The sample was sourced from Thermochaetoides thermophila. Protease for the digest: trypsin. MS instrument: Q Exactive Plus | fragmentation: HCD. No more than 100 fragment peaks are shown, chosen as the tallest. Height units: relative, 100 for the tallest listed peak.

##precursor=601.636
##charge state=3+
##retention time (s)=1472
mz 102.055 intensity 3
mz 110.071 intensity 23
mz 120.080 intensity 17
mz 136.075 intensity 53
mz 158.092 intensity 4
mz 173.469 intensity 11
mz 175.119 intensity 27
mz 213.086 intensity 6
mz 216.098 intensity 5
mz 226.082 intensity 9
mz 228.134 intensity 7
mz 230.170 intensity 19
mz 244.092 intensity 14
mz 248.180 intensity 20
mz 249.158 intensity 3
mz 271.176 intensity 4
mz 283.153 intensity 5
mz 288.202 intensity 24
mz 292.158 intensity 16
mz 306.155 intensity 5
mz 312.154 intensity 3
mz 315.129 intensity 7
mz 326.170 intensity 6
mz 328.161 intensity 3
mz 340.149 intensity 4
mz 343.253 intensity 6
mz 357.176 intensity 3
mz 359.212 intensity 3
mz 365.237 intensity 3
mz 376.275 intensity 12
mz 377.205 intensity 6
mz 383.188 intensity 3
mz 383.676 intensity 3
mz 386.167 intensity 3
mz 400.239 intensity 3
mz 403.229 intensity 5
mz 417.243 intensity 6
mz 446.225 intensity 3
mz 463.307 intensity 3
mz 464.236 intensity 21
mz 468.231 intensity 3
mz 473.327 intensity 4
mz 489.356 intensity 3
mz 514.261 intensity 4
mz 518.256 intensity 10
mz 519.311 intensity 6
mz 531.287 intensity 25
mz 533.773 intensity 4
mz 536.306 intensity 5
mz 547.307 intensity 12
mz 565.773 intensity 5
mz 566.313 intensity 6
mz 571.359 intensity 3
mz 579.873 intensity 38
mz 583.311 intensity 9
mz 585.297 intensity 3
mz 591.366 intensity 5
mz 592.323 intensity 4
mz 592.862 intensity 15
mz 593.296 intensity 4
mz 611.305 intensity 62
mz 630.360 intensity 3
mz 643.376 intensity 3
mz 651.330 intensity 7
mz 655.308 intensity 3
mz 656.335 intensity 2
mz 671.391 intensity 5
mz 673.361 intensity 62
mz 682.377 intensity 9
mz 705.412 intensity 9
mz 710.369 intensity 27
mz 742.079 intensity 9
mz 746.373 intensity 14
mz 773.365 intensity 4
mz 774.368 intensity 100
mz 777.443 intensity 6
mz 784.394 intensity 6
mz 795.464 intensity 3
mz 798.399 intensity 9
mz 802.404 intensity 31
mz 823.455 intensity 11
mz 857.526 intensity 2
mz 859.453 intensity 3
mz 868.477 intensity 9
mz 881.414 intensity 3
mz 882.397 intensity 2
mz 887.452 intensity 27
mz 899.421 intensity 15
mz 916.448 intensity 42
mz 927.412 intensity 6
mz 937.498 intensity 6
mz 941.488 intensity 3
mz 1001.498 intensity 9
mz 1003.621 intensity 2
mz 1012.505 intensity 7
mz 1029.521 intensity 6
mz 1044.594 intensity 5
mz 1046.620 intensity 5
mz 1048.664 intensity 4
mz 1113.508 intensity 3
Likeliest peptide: [TMT6plex]-M[Oxidation]SFYLNEAANEIR
Certainty: 0.99
Modified residues: a TMT 6/10/11-plex tag on the N-terminus and oxidation on M1
Theoretical neutral mass: 1801.8872 Da
Matched intensity: 67%
Neutral mass: 1801.886 Da
Residues whose order the peaks leave open: none
Peak identities:
* 102.055 = immonium E
* 120.080 = immonium F
* 136.075 = immonium Y
* 158.092 = y1-NH3
* 175.119 = y1
* 216.098 = NE-CO internal
* 226.082 = NE-H2O internal
* 228.134 = LN internal
* 230.170 = tag ion
* 244.092 = NE internal
* 271.176 = y2-NH3
* 288.202 = y2
* 315.129 = NEA internal
* 357.176 = LNE internal
* 377.205 = b1
* 386.167 = NEAA internal
* 400.239 = b2-CH4SO
* 417.243 = y3
* 446.225 = b2-H2O
* 464.236 = b2
* 514.261 = y4-NH3
* 531.287 = y4
* 547.307 = b3-CH4SO
* 583.311 = a3
* 585.297 = y5-NH3
* 593.296 = b3-H2O
* 611.305 = b3
* 656.335 = y6-NH3
* 673.361 = y6
* 710.369 = b4-CH4SO
* 746.373 = a4
* 774.368 = b4
* 784.394 = y7-H2O
* 802.404 = y7
* 823.455 = b5-CH4SO
* 859.453 = a5
* 887.452 = b5
* 899.421 = y8-NH3
* 916.448 = y8
* 937.498 = b6-CH4SO
* 1001.498 = b6
* 1012.505 = y9-NH3
* 1029.521 = y9
* 1113.508 = b7-NH3
Likely also present: [TMT6plex]-FTNLYHFDC[Carbamidomethyl]K[TMT6plex] [z=3] - y1 376.275, y2 536.306, y3 651.330, b4 705.412, y4 798.399, b5 868.477